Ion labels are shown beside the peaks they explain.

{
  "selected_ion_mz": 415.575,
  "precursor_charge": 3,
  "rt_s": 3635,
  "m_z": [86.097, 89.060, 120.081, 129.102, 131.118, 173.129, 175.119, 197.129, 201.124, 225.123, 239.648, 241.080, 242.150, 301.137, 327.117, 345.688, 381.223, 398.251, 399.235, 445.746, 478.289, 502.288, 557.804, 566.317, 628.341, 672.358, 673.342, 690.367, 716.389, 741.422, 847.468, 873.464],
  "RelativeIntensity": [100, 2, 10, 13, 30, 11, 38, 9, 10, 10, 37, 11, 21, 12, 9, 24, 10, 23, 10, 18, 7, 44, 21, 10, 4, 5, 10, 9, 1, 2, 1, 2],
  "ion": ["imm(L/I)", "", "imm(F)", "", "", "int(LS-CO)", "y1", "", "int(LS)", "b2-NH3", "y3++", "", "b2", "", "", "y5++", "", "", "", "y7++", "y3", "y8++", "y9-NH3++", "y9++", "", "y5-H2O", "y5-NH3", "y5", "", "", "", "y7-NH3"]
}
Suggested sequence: LQLSLPDFRR
Posterior probability: 0.99
Mods: none | Bond coverage: 6 of 9 | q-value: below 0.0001 | Protein match: Pescadillo homolog (Pes1, Q9EQ61) | Position in protein: 27-36 | Residues the ladder does not order: S4-L5, P6-D7, F8-R9

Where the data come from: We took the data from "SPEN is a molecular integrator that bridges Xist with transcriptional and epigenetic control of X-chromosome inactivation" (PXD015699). The sample is from Mus musculus. Sample details: material: nuclear extract; extract: GFP-trap immunoprecipitate. Protease for the digest: trypsin. Data were collected with HCD fragmentation on Q Exactive HF-X.